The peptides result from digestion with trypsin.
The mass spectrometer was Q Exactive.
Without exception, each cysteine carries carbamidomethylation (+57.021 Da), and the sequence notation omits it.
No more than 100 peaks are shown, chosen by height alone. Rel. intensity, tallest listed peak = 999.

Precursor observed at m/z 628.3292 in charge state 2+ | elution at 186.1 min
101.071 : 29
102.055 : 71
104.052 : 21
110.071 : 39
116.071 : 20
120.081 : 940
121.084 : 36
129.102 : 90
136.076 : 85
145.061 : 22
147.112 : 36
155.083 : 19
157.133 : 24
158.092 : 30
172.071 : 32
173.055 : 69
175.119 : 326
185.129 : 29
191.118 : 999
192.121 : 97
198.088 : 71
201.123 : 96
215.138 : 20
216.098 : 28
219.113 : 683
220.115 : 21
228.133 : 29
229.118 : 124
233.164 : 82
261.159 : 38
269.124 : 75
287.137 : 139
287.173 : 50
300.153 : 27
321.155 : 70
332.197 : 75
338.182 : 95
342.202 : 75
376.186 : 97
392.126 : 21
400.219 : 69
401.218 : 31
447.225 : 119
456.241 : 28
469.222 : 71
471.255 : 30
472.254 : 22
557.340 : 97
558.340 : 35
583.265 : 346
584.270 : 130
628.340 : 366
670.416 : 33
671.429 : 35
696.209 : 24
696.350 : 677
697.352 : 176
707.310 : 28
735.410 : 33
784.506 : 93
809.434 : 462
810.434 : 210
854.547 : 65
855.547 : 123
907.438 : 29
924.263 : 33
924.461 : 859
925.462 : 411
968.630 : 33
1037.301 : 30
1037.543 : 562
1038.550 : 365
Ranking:
1. AFLDILNMYR - 0.99
Molecular formula: C58H90N14O15S | Monoisotopic mass: 1254.6431 Da | Precursor error: +0.6 ppm | Intensity explained: 80% | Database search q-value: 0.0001
Peak annotations: 104.052 Imm-M, 120.081 Imm-F, 121.084 Imm-F M+1, 136.076 Imm-Y, 158.092 y1-NH3, 175.119 y1, 191.118 a2, 192.121 a2 M+1, 201.123 LD-CO internal, 219.113 b2, 220.115 b2 M+1, 228.133 LN internal, 229.118 LD internal, 233.164 FL-CO internal, 261.159 FL internal, 321.155 y2-NH3, 332.197 b3, 338.182 y2, 342.202 LDI internal, 376.186 FLD internal, 447.225 b4, 469.222 y3, 583.265 y4, 584.270 y4 M+1, 696.350 y5, 697.352 y5 M+1, 809.434 y6, 810.434 y6 M+1, 907.438 y7-NH3, 924.461 y7, 925.462 y7 M+1, 1037.543 y8, 1038.550 y8 M+1